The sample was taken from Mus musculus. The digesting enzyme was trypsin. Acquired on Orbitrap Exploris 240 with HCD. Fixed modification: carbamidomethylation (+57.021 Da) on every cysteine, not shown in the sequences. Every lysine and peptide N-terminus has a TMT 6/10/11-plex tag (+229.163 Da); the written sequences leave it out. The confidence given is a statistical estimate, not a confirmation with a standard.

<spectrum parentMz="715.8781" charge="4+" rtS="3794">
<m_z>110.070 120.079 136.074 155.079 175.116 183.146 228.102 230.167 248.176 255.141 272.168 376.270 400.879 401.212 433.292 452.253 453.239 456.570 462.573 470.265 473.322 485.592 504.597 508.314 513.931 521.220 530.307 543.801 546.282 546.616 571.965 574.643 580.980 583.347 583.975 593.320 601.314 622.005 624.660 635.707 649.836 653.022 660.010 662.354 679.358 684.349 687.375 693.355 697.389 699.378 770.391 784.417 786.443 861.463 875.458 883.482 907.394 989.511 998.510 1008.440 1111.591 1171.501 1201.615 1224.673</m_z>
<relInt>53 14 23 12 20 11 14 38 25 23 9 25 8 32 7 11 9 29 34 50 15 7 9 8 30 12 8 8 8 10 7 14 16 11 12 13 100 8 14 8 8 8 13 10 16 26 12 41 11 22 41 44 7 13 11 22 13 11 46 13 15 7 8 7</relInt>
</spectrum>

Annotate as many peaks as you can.
110.070 (immonium H) | 155.079 (internal PG) | 175.116 (y1) | 230.167 (tag ion) | 255.141 (y2-NH3) | 272.168 (y2) | 401.212 (b7+++) | 452.253 (y4-H2O) | 453.239 (y4-NH3) | 462.573 (b9+++) | 470.265 (y4) | 513.931 (b11+++) | 530.307 (internal GKD) | 543.801 (b6++) | 546.282 (b12+++) | 546.616 (b12+++ 13C) | 583.347 (y5) | 583.975 (b13+++) | 593.320 (internal PGPLID) | 601.314 (b7++) | 649.836 (b8++) | 660.010 (b15+++) | 684.349 (b9-H2O++) | 693.355 (b9++) | 697.389 (y6) | 770.391 (b11++) | 784.417 (y7) | 875.458 (b13++) | 883.482 (y8) | 989.511 (b15++) | 998.510 (y9) | 1111.591 (y10) | 1201.615 (b7) | 1224.673 (y11)

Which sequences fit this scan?
1. MSSHGKDPSPGPLIDVSNIPTPR [99%]

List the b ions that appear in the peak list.
b6, b7, b8, b9, b11, b12, b13 and b15.

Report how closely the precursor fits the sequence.
Calculation gives m/z 715.8902, hence an error of -17.0 ppm.

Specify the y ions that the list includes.
y1, y2, y4, y5, y6, y7, y8, y9, y10 and y11.